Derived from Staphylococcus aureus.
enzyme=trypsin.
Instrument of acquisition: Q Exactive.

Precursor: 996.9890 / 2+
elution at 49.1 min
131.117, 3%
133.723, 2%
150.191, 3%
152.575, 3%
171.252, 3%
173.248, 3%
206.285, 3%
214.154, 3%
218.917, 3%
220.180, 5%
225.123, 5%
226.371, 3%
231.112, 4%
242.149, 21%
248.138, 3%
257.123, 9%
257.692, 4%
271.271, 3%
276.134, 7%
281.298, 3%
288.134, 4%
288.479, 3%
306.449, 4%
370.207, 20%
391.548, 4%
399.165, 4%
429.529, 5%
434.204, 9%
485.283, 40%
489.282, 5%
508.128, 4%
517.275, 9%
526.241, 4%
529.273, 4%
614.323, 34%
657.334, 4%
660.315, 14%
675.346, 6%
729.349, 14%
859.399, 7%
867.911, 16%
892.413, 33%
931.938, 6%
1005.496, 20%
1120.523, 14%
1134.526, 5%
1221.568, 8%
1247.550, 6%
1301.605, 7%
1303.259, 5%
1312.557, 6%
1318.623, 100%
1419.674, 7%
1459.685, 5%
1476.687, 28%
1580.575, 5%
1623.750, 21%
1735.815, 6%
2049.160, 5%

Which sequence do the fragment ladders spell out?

From precursor m/z 996.9890 and charge 2+, the neutral mass comes to 1991.963 Da.

Reading from the C-terminal end, the y series starts at water plus a proton (19.018):
y? 485.283: +466.265 = a stretch of undetermined residues
y? 614.323: +129.040 = E
y? 729.349: +115.026 = D
y? 892.413: +163.064 = Y
y? 1005.496: +113.083 = L/I
y? 1120.523: +115.027 = D
y? 1221.568: +101.045 = T
y? 1318.623: +97.055 = P
y? 1419.674: +101.051 = T
y? 1476.687: +57.013 = G
y? 1623.750: +147.063 = F
Subtracting the last y ion from MH+: 369.22 = a stretch of undetermined residues

b ions read from the N-terminal end; the starting point is a proton (1.007):
b2 242.149: +241.142 = possibly L/I + Q (order not shown)
b3 370.207: +128.058 = Q
b4 517.275: +147.068 = F
b6 675.346: +158.071 = possibly A + S, or G + T (order not shown)

These steps get as far as (241.142 Da)QFGTPTDLYDE(466.265 Da), leaving the gaps open. Each L may be isoleucine.

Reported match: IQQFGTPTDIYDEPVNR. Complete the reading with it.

IQ weighs 241.143, for the gap of 241.142.
PVNR weighs 466.265, for the gap of 466.265.
The whole peptide comes to 1991.959 Da, against 1991.963 measured.

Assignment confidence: confident
Peaks accounted for: 214.154 is a2, 225.123 is b2-NH3, 242.149 is b2, 248.138 is int(QF-CO), 257.123 is int(QQ), 276.134 is int(QF), 370.207 is b3, 434.204 is int(QFGT), 485.283 is y4, 489.282 is a4, 517.275 is b4, 614.323 is y5, 657.334 is b6-H2O, 675.346 is b6, 729.349 is y6, 892.413 is y7, 1005.496 is y8, 1120.523 is y9, 1221.568 is y10, 1301.605 is y11-NH3, 1318.623 is y11, 1419.674 is y12, 1476.687 is y13, 1623.750 is y14